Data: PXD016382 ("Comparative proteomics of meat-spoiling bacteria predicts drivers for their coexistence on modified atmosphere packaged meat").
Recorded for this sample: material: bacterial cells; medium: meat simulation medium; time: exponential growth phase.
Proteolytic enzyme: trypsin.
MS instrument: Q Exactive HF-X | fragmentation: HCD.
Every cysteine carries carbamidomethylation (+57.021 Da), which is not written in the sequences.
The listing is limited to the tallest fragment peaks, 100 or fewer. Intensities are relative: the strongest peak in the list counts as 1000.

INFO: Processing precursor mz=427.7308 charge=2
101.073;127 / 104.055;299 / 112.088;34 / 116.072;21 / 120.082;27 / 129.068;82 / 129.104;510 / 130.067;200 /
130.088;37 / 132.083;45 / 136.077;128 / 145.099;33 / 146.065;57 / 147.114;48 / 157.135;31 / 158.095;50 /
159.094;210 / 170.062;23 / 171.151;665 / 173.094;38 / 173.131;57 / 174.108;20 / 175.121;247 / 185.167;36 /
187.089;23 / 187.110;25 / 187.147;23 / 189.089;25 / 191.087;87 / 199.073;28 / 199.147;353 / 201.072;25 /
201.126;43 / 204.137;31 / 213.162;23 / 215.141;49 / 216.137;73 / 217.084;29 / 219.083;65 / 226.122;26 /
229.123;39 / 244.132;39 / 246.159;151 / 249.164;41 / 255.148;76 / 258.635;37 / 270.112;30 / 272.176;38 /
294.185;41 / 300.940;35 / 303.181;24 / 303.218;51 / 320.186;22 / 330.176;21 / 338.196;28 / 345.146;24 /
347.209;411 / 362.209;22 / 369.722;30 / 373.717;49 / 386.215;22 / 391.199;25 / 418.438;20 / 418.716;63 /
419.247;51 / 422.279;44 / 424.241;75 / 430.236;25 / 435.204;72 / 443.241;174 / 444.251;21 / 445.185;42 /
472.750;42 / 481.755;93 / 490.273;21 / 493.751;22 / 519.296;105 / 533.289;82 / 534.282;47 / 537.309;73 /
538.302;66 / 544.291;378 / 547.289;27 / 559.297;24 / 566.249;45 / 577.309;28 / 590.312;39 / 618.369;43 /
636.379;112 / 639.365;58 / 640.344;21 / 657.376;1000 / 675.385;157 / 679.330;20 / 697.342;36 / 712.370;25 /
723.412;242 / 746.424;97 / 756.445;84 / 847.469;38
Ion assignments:
104.055 M immonium
120.082 F immonium
129.104 y1-H2O
130.088 y1-NH3
147.114 y1
191.087 a2
201.072 b2-H2O
219.083 b2
294.185 y2
362.209 y6++
422.279 y3
519.296 y4-H2O
537.309 y4
618.369 y5-H2O
636.379 y5
723.412 y6
Candidate: MSVDKFK
Match probability: 0.99
Calculated monoisotopic mass: 853.4368 Da
Bond coverage: 6 of 6
Protein match: DUF1831 domain-containing protein (RAK27_16450, A0AAW9K347)
Residues: 92-98
Neutral mass: 853.447 Da